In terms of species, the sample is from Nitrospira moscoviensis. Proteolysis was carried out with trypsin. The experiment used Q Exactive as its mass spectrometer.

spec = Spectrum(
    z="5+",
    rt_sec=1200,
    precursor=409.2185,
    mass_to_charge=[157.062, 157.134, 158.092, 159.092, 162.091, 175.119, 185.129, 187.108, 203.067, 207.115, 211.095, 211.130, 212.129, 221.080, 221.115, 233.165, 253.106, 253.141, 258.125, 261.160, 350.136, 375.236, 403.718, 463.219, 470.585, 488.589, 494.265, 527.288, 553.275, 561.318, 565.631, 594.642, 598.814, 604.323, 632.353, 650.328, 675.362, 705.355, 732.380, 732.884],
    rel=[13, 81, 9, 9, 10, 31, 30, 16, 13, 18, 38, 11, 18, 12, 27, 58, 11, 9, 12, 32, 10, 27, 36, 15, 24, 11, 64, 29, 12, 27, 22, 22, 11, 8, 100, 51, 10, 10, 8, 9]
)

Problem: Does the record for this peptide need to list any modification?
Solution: No, nothing to report.

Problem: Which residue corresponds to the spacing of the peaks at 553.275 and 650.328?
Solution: The interval measures 97.053 and matches proline (P), residue mass 97.053.

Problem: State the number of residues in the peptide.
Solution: A total of 18 residues.

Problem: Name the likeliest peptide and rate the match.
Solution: LFSDVAGRFKDRPGGYTR [99%]

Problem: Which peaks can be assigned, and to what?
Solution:
158.092	y1-NH3
175.119	y1
203.067	int SD
233.165	a2
261.160	b2
350.136	int FSD
403.718	y7^2
463.219	b4
470.585	y12^3
494.265	y13^3
527.288	y14^3
553.275	y5
565.631	y15^3
594.642	y16^3
598.814	y10^2
650.328	y6
732.380	y13-NH3^2
732.884	y13-NH3^2 isotope

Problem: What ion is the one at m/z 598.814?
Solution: The signal at m/z 598.814 corresponds to y10^2, namely the last 10 residues (FKDRPGGYTR), charge 2+.